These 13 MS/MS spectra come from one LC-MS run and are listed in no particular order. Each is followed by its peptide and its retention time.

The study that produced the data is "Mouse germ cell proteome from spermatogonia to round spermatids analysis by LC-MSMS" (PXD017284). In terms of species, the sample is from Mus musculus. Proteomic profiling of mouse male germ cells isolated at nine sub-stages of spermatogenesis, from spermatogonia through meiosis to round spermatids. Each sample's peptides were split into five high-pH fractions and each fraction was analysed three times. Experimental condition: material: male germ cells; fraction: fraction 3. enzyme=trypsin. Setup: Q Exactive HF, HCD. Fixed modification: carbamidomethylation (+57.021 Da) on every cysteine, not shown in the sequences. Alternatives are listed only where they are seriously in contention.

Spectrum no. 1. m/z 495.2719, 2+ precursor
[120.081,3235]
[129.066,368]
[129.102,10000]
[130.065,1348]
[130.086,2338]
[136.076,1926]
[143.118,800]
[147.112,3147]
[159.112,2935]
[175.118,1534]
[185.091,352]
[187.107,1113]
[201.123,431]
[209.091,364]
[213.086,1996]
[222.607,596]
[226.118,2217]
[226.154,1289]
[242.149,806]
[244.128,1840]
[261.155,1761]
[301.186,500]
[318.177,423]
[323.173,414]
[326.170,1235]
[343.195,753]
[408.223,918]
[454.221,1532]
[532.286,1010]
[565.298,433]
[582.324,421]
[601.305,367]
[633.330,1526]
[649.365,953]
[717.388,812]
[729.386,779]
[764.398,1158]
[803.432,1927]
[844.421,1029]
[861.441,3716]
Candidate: KPDLQFNK (prob. 0.99)
Marked peaks:
| m/z | ion |
|---|---|
| 147.11 | y1 +K |
| 261.16 | y2 +N |
| 408.22 | y3 +F |
| 649.37 | y5 +LQ |
| 764.40 | y6 +D |
| 861.44 | y7 +P |
| 226.15 | b2 +KP |
| 582.32 | b5 +DLQ |
| 729.39 | b6 +F |
| 129.10 | y1-H2O |
| 130.09 | y1-NH3 |
| 244.13 | y2-NH3 |
| 844.42 | y7-NH3 |
| 323.17 | b3-H2O |
| 565.30 | b5-NH3 |
| 326.17 | int(PDL) |
| 120.08 | immonium F |
Eluted at 27.3 min

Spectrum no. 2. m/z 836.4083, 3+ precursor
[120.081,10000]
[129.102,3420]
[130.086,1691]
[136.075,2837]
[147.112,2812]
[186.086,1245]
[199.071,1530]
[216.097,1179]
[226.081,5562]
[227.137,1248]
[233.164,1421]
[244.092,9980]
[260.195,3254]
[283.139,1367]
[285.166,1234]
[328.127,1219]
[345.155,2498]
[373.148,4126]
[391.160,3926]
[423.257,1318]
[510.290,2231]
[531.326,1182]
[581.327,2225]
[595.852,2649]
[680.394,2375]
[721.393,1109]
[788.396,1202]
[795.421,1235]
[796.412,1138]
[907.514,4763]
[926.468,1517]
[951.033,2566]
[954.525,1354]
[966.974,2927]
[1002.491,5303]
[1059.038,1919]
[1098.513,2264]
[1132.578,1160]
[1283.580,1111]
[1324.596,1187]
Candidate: ENFLAGRPPELGQGDMDVASYLK (prob. 0.99)
Marked peaks:
| m/z | ion |
|---|---|
| 147.11 | y1 +K |
| 260.20 | y2 +L |
| 423.26 | y3 +Y |
| 510.29 | y4 +S |
| 581.33 | y5 +A |
| 680.39 | y6 +V |
| 795.42 | y7 +D |
| 926.47 | y8 +M |
| 1098.51 | y10 +GD |
| 1283.58 | y12 +GQ |
| 966.97 | y18++ |
| 1002.49 | y19++ +A |
| 1059.04 | y20++ +L |
| 1132.58 | y21++ +F |
| 244.09 | b2 +EN |
| 391.16 | b3 +F |
| 788.40 | b7 |
| 129.10 | y1-H2O |
| 130.09 | y1-NH3 |
| 226.08 | b2-H2O |
| 373.15 | b3-H2O |
| 216.10 | a2 |
| 186.09 | int(GQ) |
| 285.17 | int(AGR) |
| 120.08 | immonium F |
| 136.08 | immonium Y |
Eluted at 76.8 min

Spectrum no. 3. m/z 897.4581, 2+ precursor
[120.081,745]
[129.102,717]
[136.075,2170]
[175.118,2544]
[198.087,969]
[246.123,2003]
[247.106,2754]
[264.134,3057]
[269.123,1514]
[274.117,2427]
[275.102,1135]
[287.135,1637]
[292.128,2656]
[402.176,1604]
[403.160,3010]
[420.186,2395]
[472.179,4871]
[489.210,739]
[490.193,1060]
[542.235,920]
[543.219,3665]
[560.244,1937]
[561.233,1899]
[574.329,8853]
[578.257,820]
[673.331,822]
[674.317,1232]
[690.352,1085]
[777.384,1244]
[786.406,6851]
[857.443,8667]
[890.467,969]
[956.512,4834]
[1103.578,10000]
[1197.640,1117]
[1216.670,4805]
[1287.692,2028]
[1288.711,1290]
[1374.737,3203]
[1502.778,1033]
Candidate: QYQSAIFVAPDGQTLR (prob. 0.99)
Marked peaks:
| m/z | ion |
|---|---|
| 175.12 | y1 +R |
| 574.33 | y5 |
| 786.41 | y7 +PD |
| 857.44 | y8 +A |
| 956.51 | y9 +V |
| 1103.58 | y10 +F |
| 1216.67 | y11 +I |
| 1287.69 | y12 +A |
| 1374.74 | y13 +S |
| 1502.78 | y14 +Q |
| 292.13 | b2 +QY |
| 420.19 | b3 +Q |
| 578.26 | b5 +SA |
| 274.12 | b2-H2O |
| 275.10 | b2-NH3 |
| 402.18 | b3-H2O |
| 403.16 | b3-NH3 |
| 489.21 | b4-H2O |
| 490.19 | b4-NH3 |
| 560.24 | b5-H2O |
| 561.23 | b5-NH3 |
| 673.33 | b6-H2O |
| 674.32 | b6-NH3 |
| 264.13 | a2 |
| 269.12 | int(QSA-H2O) |
| 287.14 | int(QSA) |
| 120.08 | immonium F |
| 136.08 | immonium Y |
Eluted at 63.0 min

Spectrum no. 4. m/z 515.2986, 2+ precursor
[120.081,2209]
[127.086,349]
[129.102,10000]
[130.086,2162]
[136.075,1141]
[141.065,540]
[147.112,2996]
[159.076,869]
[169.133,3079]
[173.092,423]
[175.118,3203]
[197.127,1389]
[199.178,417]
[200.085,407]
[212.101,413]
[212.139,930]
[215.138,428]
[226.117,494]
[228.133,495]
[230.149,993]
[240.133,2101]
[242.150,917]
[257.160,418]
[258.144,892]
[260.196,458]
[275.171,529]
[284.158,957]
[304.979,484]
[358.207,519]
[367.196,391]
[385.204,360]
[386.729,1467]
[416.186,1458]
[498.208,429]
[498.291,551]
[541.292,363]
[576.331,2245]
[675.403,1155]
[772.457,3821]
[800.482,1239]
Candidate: ASVPVSTLQK (prob. 0.99)
Marked peaks:
| m/z | ion |
|---|---|
| 147.11 | y1 +K |
| 275.17 | y2 +Q |
| 576.33 | y5 +STL |
| 675.40 | y6 +V |
| 772.46 | y7 +P |
| 386.73 | y7++ |
| 159.08 | b2 +AS |
| 258.14 | b3 +V |
| 541.29 | b6 +PVS |
| 129.10 | y1-H2O |
| 130.09 | y1-NH3 |
| 257.16 | y2-H2O |
| 141.07 | b2-H2O |
| 240.13 | b3-H2O |
| 230.15 | a3 |
| 284.16 | int(SVP) |
| 385.20 | int(PVST) |
| 498.29 | int(PVSTL) |
Eluted at 30.1 min

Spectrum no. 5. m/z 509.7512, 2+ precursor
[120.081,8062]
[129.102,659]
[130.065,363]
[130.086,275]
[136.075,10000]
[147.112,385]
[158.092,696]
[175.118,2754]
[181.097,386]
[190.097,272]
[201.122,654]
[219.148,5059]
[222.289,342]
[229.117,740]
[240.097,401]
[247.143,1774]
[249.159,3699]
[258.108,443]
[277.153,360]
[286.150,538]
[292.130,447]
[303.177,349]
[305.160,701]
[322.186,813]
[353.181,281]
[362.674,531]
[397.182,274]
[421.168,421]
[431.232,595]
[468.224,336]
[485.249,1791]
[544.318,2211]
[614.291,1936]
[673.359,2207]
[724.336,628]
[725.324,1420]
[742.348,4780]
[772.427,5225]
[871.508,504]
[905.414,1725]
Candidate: LYQEYFR (prob. 0.99)
Marked peaks:
| m/z | ion |
|---|---|
| 175.12 | y1 +R |
| 322.19 | y2 +F |
| 485.25 | y3 +Y |
| 614.29 | y4 +E |
| 742.35 | y5 +Q |
| 905.41 | y6 +Y |
| 277.15 | b2 +LY |
| 158.09 | y1-NH3 |
| 305.16 | y2-NH3 |
| 468.22 | y3-NH3 |
| 724.34 | y5-H2O |
| 725.32 | y5-NH3 |
| 362.67 | y5-H2O++ |
| 249.16 | a2 |
| 240.10 | int(QE-H2O) |
| 258.11 | int(QE) |
| 292.13 | int(YQ) |
| 421.17 | int(YQE) |
| 120.08 | immonium F |
| 136.08 | immonium Y |
Likely co-fragmented peptide: FVVELQQR, 2+, precursor 509.79. Ions: b2 247.14, y2 303.18, y3 431.23, y4 544.32, y5 673.36, y6 772.43
Eluted at 47.0 min

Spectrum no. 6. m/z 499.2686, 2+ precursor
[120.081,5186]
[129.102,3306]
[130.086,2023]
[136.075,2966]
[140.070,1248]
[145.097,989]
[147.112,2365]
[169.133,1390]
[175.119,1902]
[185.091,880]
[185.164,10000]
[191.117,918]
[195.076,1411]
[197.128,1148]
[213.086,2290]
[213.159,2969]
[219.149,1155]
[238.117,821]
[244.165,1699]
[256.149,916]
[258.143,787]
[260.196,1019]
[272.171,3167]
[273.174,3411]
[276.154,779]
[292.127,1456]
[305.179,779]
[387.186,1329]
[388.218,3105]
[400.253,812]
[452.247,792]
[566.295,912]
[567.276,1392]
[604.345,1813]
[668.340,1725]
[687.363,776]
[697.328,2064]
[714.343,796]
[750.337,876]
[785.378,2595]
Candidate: LVAFYQEK (prob. 0.99)
Marked peaks:
| m/z | ion |
|---|---|
| 147.11 | y1 +K |
| 276.15 | y2 +E |
| 567.28 | y4 +YQ |
| 714.34 | y5 +F |
| 785.38 | y6 +A |
| 213.16 | b2 +LV |
| 129.10 | y1-H2O |
| 130.09 | y1-NH3 |
| 258.14 | y2-H2O |
| 387.19 | y3-NH3 |
| 185.16 | a2 |
| 292.13 | int(YQ) |
| 120.08 | immonium F |
| 136.08 | immonium Y |
Eluted at 44.5 min

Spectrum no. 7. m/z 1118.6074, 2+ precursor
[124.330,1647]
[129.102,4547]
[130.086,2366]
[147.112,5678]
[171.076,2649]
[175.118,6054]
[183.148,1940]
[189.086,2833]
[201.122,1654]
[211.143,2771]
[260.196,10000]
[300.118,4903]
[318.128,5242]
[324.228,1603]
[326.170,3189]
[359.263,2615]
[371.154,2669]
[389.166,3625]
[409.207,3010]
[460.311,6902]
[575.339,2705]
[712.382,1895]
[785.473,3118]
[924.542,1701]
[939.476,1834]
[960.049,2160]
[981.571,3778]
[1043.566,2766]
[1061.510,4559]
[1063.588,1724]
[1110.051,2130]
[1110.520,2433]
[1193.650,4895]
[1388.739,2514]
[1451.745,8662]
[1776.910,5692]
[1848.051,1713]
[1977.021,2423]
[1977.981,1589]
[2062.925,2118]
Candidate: STEAPLIIRPDSGNPLDTVLK (prob. 0.99)
Marked peaks:
| m/z | ion |
|---|---|
| 147.11 | y1 +K |
| 260.20 | y2 +L |
| 359.26 | y3 +V |
| 460.31 | y4 +T |
| 575.34 | y5 +D |
| 785.47 | y7 +PL |
| 1043.57 | y10 +SGN |
| 1848.05 | y17 |
| 960.05 | y18++ +A |
| 189.09 | b2 +ST |
| 318.13 | b3 +E |
| 389.17 | b4 +A |
| 712.38 | b7 +PLI |
| 981.57 | b9 +IR |
| 1193.65 | b11 +PD |
| 1451.75 | b14 +SGN |
| 1776.91 | b17 +PLD |
| 939.48 | b18++ +T |
| 1977.02 | b19 +V |
| 129.10 | y1-H2O |
| 130.09 | y1-NH3 |
| 171.08 | b2-H2O |
| 300.12 | b3-H2O |
| 371.15 | b4-H2O |
| 183.15 | int(PL-CO) |
| 201.12 | int(TV) |
| 211.14 | int(PL) |
| 324.23 | int(PLI) |
| 326.17 | int(PLD) |
Eluted at 75.9 min

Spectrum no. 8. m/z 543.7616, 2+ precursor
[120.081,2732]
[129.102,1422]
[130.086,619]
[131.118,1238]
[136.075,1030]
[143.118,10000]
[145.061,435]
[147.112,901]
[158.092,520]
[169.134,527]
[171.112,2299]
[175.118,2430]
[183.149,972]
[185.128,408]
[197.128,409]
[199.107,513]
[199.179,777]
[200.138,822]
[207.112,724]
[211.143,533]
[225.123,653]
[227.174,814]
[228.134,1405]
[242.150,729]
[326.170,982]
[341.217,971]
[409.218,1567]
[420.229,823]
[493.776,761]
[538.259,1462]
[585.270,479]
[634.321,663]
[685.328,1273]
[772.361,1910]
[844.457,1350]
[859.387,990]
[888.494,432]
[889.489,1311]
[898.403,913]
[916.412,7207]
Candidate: GIGSSFESFR (prob. 0.99)
Marked peaks:
| m/z | ion |
|---|---|
| 175.12 | y1 +R |
| 409.22 | y3 +SF |
| 538.26 | y4 +E |
| 685.33 | y5 +F |
| 772.36 | y6 +S |
| 859.39 | y7 +S |
| 916.41 | y8 +G |
| 171.11 | b2 +GI |
| 228.13 | b3 +G |
| 158.09 | y1-NH3 |
| 898.40 | y8-H2O |
| 143.12 | a2 |
| 200.14 | a3 |
| 145.06 | int(GS) |
| 120.08 | immonium F |
Eluted at 54.1 min

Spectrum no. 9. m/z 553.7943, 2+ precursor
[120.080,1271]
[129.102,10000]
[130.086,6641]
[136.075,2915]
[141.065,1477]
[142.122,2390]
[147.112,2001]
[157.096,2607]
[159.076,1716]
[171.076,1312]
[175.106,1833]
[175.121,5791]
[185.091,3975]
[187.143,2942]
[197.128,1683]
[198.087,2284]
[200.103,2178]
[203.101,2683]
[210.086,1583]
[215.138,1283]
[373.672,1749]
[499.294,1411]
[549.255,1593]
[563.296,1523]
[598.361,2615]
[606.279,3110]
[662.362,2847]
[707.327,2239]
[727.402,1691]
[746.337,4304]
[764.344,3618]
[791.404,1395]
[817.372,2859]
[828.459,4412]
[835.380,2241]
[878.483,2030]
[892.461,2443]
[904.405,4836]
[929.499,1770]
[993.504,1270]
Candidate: LTTEVM[+15.9949]QIR (prob. 0.99)
Marked peaks:
| m/z | ion |
|---|---|
| 175.12 | y1 +R |
| 563.30 | y4 +M[+15.9949]QI |
| 662.36 | y5 +V |
| 791.40 | y6 +E |
| 892.46 | y7 +T |
| 993.50 | y8 +T |
| 215.14 | b2 +LT |
| 499.29 | y4-CH4SO |
| 828.46 | y7-CH4SO |
| 929.50 | y8-CH4SO |
| 197.13 | b2-H2O |
| 187.14 | a2 |
Eluted at 32.4 min

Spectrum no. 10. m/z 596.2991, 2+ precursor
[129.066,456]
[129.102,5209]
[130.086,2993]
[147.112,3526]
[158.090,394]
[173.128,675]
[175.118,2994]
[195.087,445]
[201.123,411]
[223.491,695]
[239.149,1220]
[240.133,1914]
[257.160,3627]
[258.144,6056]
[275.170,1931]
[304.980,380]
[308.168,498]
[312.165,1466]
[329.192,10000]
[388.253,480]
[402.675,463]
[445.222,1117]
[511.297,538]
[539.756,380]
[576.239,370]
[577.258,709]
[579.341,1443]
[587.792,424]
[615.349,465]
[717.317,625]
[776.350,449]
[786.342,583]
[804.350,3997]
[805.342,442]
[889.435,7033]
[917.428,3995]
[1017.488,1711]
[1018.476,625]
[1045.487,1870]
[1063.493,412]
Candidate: KNAMNMNLQK (prob. 0.99)
Marked peaks:
| m/z | ion |
|---|---|
| 147.11 | y1 +K |
| 275.17 | y2 +Q |
| 388.25 | y3 +L |
| 1063.49 | y9 |
| 445.22 | b4 |
| 804.35 | b7 +NMN |
| 402.68 | b7++ |
| 917.43 | b8 +L |
| 1045.49 | b9 +Q |
| 129.10 | y1-H2O |
| 130.09 | y1-NH3 |
| 257.16 | y2-H2O |
| 258.14 | y2-NH3 |
| 786.34 | b7-H2O |
| 776.35 | a7 |
| 889.44 | a8 |
| 1017.49 | a9 |
| 587.79 | precursor-NH3++ |
Eluted at 15.0 min

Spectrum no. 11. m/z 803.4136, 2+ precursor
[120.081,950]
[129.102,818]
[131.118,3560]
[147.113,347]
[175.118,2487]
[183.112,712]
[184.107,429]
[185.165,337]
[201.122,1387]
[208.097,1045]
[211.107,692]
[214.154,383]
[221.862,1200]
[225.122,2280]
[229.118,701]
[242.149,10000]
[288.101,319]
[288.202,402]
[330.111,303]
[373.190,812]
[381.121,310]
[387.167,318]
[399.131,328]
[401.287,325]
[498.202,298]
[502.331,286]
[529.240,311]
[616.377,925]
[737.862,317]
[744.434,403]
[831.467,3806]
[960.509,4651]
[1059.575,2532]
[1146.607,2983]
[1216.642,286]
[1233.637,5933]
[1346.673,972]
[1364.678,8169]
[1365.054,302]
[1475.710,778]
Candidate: IQMSSVESQNTLLR (prob. 0.99)
Marked peaks:
| m/z | ion |
|---|---|
| 175.12 | y1 +R |
| 288.20 | y2 +L |
| 401.29 | y3 +L |
| 502.33 | y4 +T |
| 616.38 | y5 +N |
| 744.43 | y6 +Q |
| 831.47 | y7 +S |
| 960.51 | y8 +E |
| 1059.58 | y9 +V |
| 1146.61 | y10 +S |
| 1233.64 | y11 +S |
| 1364.68 | y12 +M |
| 242.15 | b2 +IQ |
| 373.19 | b3 +M |
| 1346.67 | y12-H2O |
| 1475.71 | y13-NH3 |
| 737.86 | y13-H2O++ |
| 225.12 | b2-NH3 |
| 529.24 | b5-H2O |
| 214.15 | a2 |
| 201.12 | int(VE-CO) |
| 211.11 | int(VE-H2O) |
| 229.12 | int(VE) |
Eluted at 54.1 min

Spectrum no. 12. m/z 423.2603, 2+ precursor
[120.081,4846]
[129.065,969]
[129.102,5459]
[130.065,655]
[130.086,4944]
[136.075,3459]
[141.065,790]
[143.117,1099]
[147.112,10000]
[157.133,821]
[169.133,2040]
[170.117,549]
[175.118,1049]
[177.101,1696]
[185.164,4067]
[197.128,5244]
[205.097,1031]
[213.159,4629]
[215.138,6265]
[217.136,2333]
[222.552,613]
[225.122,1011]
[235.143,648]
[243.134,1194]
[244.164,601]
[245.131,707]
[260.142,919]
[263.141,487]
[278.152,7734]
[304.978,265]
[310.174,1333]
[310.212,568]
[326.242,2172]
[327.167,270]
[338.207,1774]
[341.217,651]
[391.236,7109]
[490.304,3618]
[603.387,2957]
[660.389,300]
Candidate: ELLVLMK (prob. 0.99)
Marked peaks:
| m/z | ion |
|---|---|
| 147.11 | y1 +K |
| 278.15 | y2 +M |
| 391.24 | y3 +L |
| 490.30 | y4 +V |
| 603.39 | y5 +L |
| 243.13 | b2 +EL |
| 129.10 | y1-H2O |
| 130.09 | y1-NH3 |
| 260.14 | y2-H2O |
| 225.12 | b2-H2O |
| 338.21 | b3-H2O |
| 215.14 | a2 |
| 185.16 | int(LV-CO) |
| 213.16 | int(LV) |
| 217.14 | int(LM-CO) |
| 245.13 | int(LM) |
| 326.24 | int(LLV) |
Eluted at 61.9 min

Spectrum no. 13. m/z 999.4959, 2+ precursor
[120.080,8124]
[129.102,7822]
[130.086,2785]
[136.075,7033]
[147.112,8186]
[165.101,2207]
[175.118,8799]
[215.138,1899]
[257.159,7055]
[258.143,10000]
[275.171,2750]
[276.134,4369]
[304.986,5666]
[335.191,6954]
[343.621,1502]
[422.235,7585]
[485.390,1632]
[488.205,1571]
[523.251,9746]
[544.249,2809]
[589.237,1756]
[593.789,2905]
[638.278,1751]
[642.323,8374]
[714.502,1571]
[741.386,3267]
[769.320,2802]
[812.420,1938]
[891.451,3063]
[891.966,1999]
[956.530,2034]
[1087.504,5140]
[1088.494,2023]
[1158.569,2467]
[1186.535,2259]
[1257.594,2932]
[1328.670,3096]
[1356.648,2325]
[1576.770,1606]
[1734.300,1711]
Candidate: TDDRTEGALQVAVGYFQK (prob. 0.99)
Marked peaks:
| m/z | ion |
|---|---|
| 147.11 | y1 +K |
| 275.17 | y2 +Q |
| 422.24 | y3 +F |
| 642.32 | y5 +GY |
| 741.39 | y6 +V |
| 812.42 | y7 +A |
| 891.45 | y16++ |
| 488.21 | b4 |
| 1087.50 | b10 |
| 544.25 | b10++ |
| 1186.54 | b11 +V |
| 593.79 | b11++ |
| 1257.59 | b12 +A |
| 1356.65 | b13 +V |
| 1576.77 | b15 +GY |
| 129.10 | y1-H2O |
| 130.09 | y1-NH3 |
| 257.16 | y2-H2O |
| 258.14 | y2-NH3 |
| 1158.57 | a11 |
| 1328.67 | a13 |
| 276.13 | int(FQ) |
| 120.08 | immonium F |
| 136.08 | immonium Y |
Eluted at 74.2 min